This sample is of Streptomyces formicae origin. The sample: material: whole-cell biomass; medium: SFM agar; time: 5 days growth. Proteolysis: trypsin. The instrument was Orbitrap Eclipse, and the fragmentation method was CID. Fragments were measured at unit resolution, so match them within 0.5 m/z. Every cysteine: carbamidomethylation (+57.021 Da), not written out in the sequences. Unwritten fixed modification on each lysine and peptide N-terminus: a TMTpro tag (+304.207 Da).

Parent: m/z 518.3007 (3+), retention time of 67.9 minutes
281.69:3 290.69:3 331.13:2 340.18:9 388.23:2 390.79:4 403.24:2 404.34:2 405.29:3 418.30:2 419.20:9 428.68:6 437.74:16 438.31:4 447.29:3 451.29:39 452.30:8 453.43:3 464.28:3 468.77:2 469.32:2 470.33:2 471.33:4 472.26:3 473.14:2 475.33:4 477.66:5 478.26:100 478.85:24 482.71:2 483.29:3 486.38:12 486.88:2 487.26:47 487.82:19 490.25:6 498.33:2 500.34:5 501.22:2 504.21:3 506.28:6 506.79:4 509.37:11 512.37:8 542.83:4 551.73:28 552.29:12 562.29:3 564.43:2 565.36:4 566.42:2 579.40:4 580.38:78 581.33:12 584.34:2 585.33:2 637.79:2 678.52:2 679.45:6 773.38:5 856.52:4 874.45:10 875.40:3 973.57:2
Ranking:
  FASYTVEK (99%)
Elemental formula: C60[13C]14H115N11[15N]4O20 | Mass error: +0.6 ppm | Share of listed intensity explained: 59% | Backbone bonds with an ion: 4 of 7 | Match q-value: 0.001 | Protein match: Dimethylglycine oxidase (KY5_1140, A0A291Q3R3) | Species: Streptomyces formicae | Measured neutral mass: 1551.880 Da | Specificity: one end was not made by the enzyme | Stretches of unproven order: F1-Y4
Annotation:
281.69 3 unassigned
290.69 3 unassigned
331.13 2 unassigned
340.18 9 y_3²⁺
388.23 2 unassigned
390.79 4 y_4²⁺
403.24 2 unassigned
404.34 2 unassigned
405.29 3 unassigned
418.30 2 unassigned
419.20 9 unassigned
428.68 6 unassigned
437.74 16 b_5²⁺
438.31 4 unassigned
447.29 3 unassigned
451.29 39 y_1
452.30 8 unassigned
453.43 3 unassigned
464.28 3 unassigned
468.77 2 unassigned
469.32 2 unassigned
470.33 2 unassigned
471.33 4 unassigned
472.26 3 unassigned
473.14 2 unassigned
475.33 4 unassigned
477.66 5 unassigned
478.26 100 b_6-H2O²⁺
478.85 24 unassigned
482.71 2 unassigned
483.29 3 unassigned
486.38 12 unassigned
486.88 2 unassigned
487.26 47 b_6²⁺
487.82 19 unassigned
490.25 6 unassigned
498.33 2 unassigned
500.34 5 unassigned
501.22 2 unassigned
504.21 3 unassigned
506.28 6 unassigned
506.79 4 unassigned
509.37 11 unassigned
512.37 8 precursor-H2O³⁺
542.83 4 unassigned
551.73 28 unassigned
552.29 12 b_7²⁺
562.29 3 unassigned
564.43 2 unassigned
565.36 4 unassigned
566.42 2 unassigned
579.40 4 unassigned
580.38 78 y_2
581.33 12 y_2 iso1
584.34 2 unassigned
585.33 2 unassigned
637.79 2 unassigned
678.52 2 unassigned
679.45 6 y_3
773.38 5 b_4
856.52 4 unassigned
874.45 10 b_5
875.40 3 b_5 iso1
973.57 2 b_6